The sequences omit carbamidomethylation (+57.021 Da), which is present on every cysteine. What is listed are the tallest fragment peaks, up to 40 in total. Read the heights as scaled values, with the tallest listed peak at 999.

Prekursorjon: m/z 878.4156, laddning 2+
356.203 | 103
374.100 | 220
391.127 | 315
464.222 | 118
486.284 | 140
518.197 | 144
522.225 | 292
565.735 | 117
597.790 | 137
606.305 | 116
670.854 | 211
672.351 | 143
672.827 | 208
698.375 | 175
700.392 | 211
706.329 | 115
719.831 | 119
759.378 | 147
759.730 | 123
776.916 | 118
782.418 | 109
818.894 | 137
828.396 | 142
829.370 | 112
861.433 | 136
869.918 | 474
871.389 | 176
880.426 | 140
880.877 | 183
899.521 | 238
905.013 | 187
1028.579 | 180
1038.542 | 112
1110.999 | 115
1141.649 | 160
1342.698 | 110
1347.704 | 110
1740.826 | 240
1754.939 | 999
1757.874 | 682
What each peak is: 522.225 y4 | 1347.704 b12 | 391.127 y3-H2O | 861.433 b7-NH3 | 869.918 prec-NH3^2+
Putative IDs:
1. LLKCSEFGDAIIENM[+15.9949] (60%)
Observed mass: 1754.817 Da

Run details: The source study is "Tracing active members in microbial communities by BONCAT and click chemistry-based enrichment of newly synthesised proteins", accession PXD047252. The study's record names Saccharomyces cerevisiae and Escherichia coli str. K-12 substr. W3110. Recorded for this sample: extract: newly synthesised protein eluate (amino acid-blocked streptavidin beads). Protein cleavage by trypsin. Source instrument: Bruker Daltonics timsTOF series.